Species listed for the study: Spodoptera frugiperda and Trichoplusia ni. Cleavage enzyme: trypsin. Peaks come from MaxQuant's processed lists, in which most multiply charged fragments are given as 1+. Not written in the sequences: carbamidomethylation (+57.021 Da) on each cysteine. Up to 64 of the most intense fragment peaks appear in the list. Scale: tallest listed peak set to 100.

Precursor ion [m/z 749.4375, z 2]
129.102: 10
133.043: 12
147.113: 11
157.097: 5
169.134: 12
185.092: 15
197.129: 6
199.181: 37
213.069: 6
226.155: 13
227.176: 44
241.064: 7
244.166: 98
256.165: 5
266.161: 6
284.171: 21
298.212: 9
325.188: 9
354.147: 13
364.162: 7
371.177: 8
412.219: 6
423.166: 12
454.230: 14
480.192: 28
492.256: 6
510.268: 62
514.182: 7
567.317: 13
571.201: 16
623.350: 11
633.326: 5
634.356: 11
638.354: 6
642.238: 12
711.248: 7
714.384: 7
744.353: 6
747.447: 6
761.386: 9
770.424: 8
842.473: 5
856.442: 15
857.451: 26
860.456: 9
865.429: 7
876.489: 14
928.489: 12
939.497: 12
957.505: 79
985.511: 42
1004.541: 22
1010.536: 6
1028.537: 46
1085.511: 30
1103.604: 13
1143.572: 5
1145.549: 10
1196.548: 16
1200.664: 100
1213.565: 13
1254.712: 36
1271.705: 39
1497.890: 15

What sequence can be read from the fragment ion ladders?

For the precursor at m/z 749.4375 in charge state 2+, the neutral mass is 1496.860 Da.

y series, read from the C-terminus, beginning at water plus a proton (19.018):
y1 147.113: +128.095 = K
y2 244.166: +97.053 = P
y 634.356: +390.190 = a gap (residues unknown)
y 747.447: +113.091 = L/I
y 876.489: +129.042 = E
y 1004.541: +128.052 = Q
y 1103.604: +99.063 = V
y 1200.664: +97.060 = P
y 1271.705: +71.041 = A
Interval from the last y ion to the full peptide (MH+): 226.16 = possibly L/I + L/I

b series, read from the N-terminus, starting from a proton (1.007):
b2 227.176: +226.169 = possibly L/I + L/I
b3 298.212: +71.036 = A
b 1254.712: +956.500 = a gap (residues unknown)
Delta mass, final b ion to full peptide (MH+ minus water): 225.15 = a gap that could be K + P

Result: [gap 226.169]APVQEL[gap 390.190]PK, incomplete where a mass is shown. Any L could be I.

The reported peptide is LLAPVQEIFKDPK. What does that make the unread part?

226.169: LL, 226.168 by calculation
390.190: FKD, 390.190 by calculation
Total: 1496.860 Da calculated, 1496.860 Da from the precursor.

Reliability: 0.99
Ion assignments:
mz,ion
129.102,y1-18
147.113,y1
199.181,a2
226.155,y2-18
227.176,b2
244.166,y2
298.212,b3
325.188,int. PVQ
454.230,int. PVQE
567.317,int. PVQEI
634.356,y5
714.384,int. PVQEIF
747.447,y6
876.489,y7
1004.541,y8
1103.604,y9
1200.664,y10
1254.712,b11
1271.705,y11